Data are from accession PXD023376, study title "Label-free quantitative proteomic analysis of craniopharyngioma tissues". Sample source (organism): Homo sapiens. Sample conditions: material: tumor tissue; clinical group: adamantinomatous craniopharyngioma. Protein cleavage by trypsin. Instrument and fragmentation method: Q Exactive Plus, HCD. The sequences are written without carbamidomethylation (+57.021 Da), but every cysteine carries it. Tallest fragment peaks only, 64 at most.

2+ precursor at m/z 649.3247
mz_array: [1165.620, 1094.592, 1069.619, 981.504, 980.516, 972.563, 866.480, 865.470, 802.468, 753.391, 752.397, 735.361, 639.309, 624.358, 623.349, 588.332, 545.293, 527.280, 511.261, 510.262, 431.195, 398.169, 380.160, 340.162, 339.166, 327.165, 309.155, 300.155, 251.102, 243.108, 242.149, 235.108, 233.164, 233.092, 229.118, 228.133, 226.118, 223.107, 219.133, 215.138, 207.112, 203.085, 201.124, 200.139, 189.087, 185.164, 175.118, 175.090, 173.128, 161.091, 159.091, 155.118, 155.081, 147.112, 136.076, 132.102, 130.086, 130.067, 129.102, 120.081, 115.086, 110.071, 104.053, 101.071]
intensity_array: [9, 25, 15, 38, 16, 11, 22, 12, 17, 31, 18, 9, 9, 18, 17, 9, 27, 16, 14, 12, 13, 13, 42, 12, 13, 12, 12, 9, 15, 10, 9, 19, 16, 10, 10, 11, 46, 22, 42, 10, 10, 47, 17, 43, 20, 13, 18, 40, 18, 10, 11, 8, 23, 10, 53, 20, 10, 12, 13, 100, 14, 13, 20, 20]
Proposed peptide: YSFLQNPQTSL (confidence 99%)
Formula: C59H88N14O19
Precursor mass error: -0.1 ppm
Matched intensity: 35%
Cleavages seen: 6 of 10
Residues whose order the peaks leave open: Y1-S2, L4-Q5, P7-T9
Annotation:
| m/z | ion |
|---|---|
| 132.10 | y1 |
| 219.13 | y2 |
| 545.29 | y5 |
| 251.10 | b2 |
| 398.17 | b3 |
| 639.31 | b5 |
| 201.12 | y2-H2O |
| 527.28 | y5-H2O |
| 233.09 | b2-H2O |
| 380.16 | b3-H2O |
| 223.11 | a2 |
| 309.16 | int(PQT-H2O) |
| 327.17 | int(PQT) |
| 340.16 | int(QNP) |
| 101.07 | Imm-Q |
| 120.08 | Imm-F |
| 136.08 | Imm-Y |